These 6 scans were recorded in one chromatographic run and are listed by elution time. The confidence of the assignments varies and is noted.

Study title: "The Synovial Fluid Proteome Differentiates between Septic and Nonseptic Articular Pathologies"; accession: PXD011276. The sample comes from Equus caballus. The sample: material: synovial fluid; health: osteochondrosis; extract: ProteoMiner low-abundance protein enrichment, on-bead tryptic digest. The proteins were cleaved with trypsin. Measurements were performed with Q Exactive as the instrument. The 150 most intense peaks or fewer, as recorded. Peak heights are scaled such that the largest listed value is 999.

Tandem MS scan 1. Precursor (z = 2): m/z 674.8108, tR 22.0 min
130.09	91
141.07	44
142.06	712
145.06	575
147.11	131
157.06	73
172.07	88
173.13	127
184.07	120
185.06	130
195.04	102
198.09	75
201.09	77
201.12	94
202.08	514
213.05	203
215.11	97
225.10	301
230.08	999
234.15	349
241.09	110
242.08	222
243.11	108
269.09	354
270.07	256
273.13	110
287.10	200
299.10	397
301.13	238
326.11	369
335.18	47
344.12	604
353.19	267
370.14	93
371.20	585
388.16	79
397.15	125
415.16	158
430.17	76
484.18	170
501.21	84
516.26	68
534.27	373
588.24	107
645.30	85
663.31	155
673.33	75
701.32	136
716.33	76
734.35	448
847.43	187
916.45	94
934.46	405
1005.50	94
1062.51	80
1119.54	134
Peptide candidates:
- [Carbamidomethyl]-DGGGASLAEYHSK: 75%
Interpreted peaks:
  147.11 y1
  234.15 y2
  371.20 y3
  534.27 y4
  663.31 y5
  734.35 y6
  847.43 y7
  934.46 y8
  1005.50 y9
  1062.51 y10
  1119.54 y11
  230.08 b2
  287.10 b3
  344.12 b4
  415.16 b5
  130.09 y1-NH3
  353.19 y3-H2O
  516.26 y4-H2O
  645.30 y5-H2O
  716.33 y6-H2O
  916.45 y8-H2O
  269.09 b3-H2O
  326.11 b4-H2O
  397.15 b5-H2O
  484.18 b6-H2O
  145.06 a1
  202.08 a2
  172.07 int GGG
  173.13 int SL-CO
  201.09 int AE
  201.12 int SL
  225.10 int HS
  243.11 int GGGA
  273.13 int YH-CO
  301.13 int YH
  388.16 int YHS
  430.17 int EYH
  501.21 int AEYH

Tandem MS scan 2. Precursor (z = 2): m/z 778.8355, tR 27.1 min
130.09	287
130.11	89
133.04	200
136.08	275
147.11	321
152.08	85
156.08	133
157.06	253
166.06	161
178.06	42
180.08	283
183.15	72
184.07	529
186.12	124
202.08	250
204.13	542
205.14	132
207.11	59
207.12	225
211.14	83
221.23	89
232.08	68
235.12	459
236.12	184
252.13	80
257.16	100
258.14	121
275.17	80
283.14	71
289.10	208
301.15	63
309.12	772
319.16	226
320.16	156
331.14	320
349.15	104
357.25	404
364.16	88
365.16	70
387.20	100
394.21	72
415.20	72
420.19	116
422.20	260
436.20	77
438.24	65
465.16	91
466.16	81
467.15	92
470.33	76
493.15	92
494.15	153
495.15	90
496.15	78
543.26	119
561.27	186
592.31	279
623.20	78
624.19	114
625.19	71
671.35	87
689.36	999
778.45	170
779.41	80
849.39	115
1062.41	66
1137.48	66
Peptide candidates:
- [Carbamidomethyl]-GSFAC[Carbamidomethyl]QC[Carbamidomethyl]PPGYQK: 75%
Interpreted peaks:
  147.11 y1
  275.17 y2
  438.24 y3
  592.31 y5
  689.36 y6
  849.39 y7
  1137.48 y9
  202.08 b2
  349.15 b3
  420.19 b4
  1062.41 b9
  130.09 y1-NH3
  257.16 y2-H2O
  258.14 y2-NH3
  184.07 b2-H2O
  331.14 b3-H2O
  252.13 int PPG
  415.20 int PPGY
  543.26 int PPGYQ
  133.04 imm C(cam)
  136.08 imm Y

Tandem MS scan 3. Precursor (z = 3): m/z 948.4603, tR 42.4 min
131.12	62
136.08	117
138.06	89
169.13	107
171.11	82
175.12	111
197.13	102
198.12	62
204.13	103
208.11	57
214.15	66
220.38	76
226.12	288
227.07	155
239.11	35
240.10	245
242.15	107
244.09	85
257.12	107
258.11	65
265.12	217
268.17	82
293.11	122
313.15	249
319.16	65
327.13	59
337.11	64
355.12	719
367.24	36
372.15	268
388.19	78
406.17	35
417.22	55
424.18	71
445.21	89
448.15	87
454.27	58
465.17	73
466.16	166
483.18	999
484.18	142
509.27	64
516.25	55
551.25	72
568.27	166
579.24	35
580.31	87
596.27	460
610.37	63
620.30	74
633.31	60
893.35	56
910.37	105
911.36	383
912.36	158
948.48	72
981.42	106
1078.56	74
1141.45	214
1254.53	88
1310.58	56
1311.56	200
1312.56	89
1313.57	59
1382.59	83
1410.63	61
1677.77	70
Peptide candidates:
- QDQQIIQPQSPVAVGQSKPGC[Carbamidomethyl]YDN[Deamidated]GK: 90%
Modifications: carbamidomethylation on C21 and deamidation on N24
Bond coverage: 9 of 25
Stretches of unproven order: Q1-D2, Q4-S10, P11-A13, Q16-K18, P19-D23, G25-K26
Interpreted peaks:
  204.13 y2
  319.16 y3
  911.36 y8
  1254.53 y11
  1311.56 y12
  1410.63 y13
  1677.77 y16
  244.09 b2
  372.15 b3
  579.24 y5-H2O
  893.35 y8-H2O
  227.07 b2-NH3
  355.12 b3-NH3
  483.18 b4-NH3
  596.27 b5-NH3
  169.13 int PV-CO
  171.11 int VA
  197.13 int PV
  198.12 int QP-CO
  214.15 int QI-CO
  226.12 int QP
  242.15 int QI
  257.12 int QQ
  268.17 int PVA
  313.15 int PQS
  367.24 int PVAV
  509.27 int PQSPV
  580.31 int PQSPVA
  136.08 imm Y
  484.18 b4-NH3 isotope
  912.36 y8 isotope
  1312.56 y12 isotope
  1313.57 y12 2nd isotope

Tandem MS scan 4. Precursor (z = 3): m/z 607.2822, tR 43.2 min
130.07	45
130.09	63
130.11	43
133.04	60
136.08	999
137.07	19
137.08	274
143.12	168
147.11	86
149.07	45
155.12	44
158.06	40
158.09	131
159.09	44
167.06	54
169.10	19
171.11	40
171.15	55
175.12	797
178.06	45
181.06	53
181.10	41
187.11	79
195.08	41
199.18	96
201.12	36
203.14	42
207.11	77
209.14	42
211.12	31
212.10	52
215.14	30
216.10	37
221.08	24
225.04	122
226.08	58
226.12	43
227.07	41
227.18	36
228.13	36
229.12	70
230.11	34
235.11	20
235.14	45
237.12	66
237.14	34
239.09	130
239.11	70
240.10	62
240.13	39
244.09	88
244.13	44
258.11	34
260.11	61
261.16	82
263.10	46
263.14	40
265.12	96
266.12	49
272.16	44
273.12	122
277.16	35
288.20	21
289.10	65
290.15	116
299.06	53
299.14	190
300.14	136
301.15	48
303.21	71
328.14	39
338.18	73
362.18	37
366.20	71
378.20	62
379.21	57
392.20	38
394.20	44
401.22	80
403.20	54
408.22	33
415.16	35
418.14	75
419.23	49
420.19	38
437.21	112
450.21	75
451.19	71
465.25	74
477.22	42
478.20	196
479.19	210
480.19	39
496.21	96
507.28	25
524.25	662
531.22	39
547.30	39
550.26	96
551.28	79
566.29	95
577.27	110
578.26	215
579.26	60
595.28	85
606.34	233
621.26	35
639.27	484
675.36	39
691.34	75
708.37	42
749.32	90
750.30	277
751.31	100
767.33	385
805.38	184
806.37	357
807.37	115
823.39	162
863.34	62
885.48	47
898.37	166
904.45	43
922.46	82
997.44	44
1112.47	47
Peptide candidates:
- QQ[Deamidated]THVLDVMQDSFDR: 85%
Modifications: deamidation on Q2
Bond coverage: 12 of 14
Stretches of unproven order: Q1-Q2, T3-H4
Interpreted peaks:
  175.12 y1
  290.15 y2
  437.21 y3
  524.25 y4
  639.27 y5
  767.33 y6
  898.37 y7
  997.44 y8
  1112.47 y9
  258.11 b2
  496.21 b4
  595.28 b5
  708.37 b6
  823.39 b7
  922.46 b8
  158.09 y1-NH3
  273.12 y2-NH3
  420.19 y3-NH3
  621.26 y5-H2O
  749.32 y6-H2O
  750.30 y6-NH3
  478.20 b4-H2O
  479.19 b4-NH3
  577.27 b5-H2O
  578.26 b5-NH3
  691.34 b6-NH3
  805.38 b7-H2O
  806.37 b7-NH3
  403.20 b7-H2O++
  904.45 b8-H2O
  230.11 a2
  201.12 int LD-CO
  207.11 int SF-CO
  209.14 int HV-CO
  211.12 int TH-CO
  216.10 int QD-CO
  229.12 int LD
  235.11 int SF
  237.14 int HV
  239.11 int TH
  244.09 int QD
  260.11 int MQ
  263.10 int FD
  338.18 int THV
  465.25 int HVLD
  480.19 b4-NH3 isotope
  579.26 b5-NH3 isotope
  751.31 y6-NH3 isotope
  807.37 b7-NH3 isotope

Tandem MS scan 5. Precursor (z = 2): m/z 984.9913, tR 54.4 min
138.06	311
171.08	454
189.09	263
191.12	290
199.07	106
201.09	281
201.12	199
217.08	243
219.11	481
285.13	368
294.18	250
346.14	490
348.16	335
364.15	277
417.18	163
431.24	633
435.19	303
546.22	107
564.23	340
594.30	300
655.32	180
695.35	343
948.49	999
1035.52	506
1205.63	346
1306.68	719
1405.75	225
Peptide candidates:
- N[Deamidated]TFAEVTGLSPGVTYHFK: 98%
Modifications: deamidation on N1
Bond coverage: 12 of 17
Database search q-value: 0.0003
Stretches of unproven order: N1-T2, G8-L9, P11-V13, F17-K18
Interpreted peaks:
  294.18 y2
  431.24 y3
  594.30 y4
  695.35 y5
  948.49 y8
  1035.52 y9
  1205.63 y11
  1306.68 y12
  1405.75 y13
  217.08 b2
  364.15 b3
  435.19 b4
  564.23 b5
  199.07 b2-H2O
  346.14 b3-H2O
  417.18 b4-H2O
  546.22 b5-H2O
  189.09 a2
  191.12 int FA-CO
  201.09 int AE
  201.12 int VT
  219.11 int FA
  285.13 int HF
  348.16 int FAE
  655.32 int PGVTYH

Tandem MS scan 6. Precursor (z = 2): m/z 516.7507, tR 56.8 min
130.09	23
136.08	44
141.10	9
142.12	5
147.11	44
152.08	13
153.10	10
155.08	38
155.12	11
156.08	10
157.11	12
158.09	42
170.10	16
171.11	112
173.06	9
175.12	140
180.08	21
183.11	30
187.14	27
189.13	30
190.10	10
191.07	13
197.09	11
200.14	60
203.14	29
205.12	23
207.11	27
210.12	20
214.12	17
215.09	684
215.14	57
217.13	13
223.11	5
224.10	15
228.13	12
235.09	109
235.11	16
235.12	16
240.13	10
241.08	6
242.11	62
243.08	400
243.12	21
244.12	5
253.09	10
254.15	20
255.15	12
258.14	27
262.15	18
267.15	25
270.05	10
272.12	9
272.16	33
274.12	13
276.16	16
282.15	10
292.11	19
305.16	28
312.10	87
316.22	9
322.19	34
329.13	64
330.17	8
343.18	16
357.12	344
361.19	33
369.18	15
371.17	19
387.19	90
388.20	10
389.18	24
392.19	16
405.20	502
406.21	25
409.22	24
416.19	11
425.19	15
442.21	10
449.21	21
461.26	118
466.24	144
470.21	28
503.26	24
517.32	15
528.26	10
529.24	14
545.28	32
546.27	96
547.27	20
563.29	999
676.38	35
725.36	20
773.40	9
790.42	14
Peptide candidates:
- C[Pyro-carbamidomethyl]VNLPGSFR: 75%
Interpreted peaks:
  175.12 y1
  322.19 y2
  409.22 y3
  466.24 y4
  563.29 y5
  282.15 y5++
  676.38 y6
  790.42 y7
  243.08 b2
  357.12 b3
  470.21 b4
  157.11 y1-H2O
  158.09 y1-NH3
  305.16 y2-NH3
  392.19 y3-NH3
  449.21 y4-NH3
  545.28 y5-H2O
  546.27 y5-NH3
  773.40 y7-NH3
  215.09 a2
  329.13 a3
  442.21 a4
  155.08 int PG
  200.14 int NL-CO
  207.11 int SF-CO
  214.12 int VN
  224.10 int PGS-H2O
  228.13 int NL
  235.11 int SF
  242.11 int PGS
  389.18 int PGSF
  243.12 int PGS isotope
  244.12 int PGS 2nd isotope
  547.27 y5-NH3 isotope